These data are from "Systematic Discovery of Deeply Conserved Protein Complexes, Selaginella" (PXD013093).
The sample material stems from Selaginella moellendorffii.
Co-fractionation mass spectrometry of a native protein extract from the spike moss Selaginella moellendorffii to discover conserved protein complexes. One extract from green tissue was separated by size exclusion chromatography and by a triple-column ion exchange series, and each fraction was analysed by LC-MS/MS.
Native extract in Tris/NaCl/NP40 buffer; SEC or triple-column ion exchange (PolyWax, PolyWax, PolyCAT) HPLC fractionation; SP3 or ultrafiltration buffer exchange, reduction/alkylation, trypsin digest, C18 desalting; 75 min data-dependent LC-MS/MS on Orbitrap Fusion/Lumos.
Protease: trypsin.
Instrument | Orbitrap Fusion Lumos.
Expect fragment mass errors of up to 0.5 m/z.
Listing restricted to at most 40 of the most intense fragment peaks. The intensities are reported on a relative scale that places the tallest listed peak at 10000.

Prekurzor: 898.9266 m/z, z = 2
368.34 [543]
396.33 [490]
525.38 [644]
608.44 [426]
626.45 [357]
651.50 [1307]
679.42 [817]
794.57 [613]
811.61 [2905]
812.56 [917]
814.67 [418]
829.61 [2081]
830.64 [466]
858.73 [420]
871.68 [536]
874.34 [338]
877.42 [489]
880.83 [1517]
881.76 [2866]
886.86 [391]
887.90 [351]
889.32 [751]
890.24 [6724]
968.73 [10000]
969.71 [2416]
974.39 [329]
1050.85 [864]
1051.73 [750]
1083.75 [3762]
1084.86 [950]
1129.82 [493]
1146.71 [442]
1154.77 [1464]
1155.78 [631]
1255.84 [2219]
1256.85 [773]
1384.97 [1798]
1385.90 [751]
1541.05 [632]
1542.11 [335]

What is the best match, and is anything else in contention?
QQGVETADPGYFVTER
Conf.: firm, 99%

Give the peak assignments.
ion	m/z
b4-17	396.33
b5-17	525.38
b6-17	626.45
y5	651.50
b8-18	811.61
y6	814.67
b8	829.61
b8 13C	830.64
y7	871.68
p-18^2	890.24
y8	968.73
y8 13C	969.71
y9	1083.75
y9 13C	1084.86
b11-17	1129.82
b11	1146.71
y10	1154.77
y10 13C	1155.78
y11	1255.84
y11 13C	1256.85
y12	1384.97
y12 13C	1385.90
y14	1541.05
y14 13C	1542.11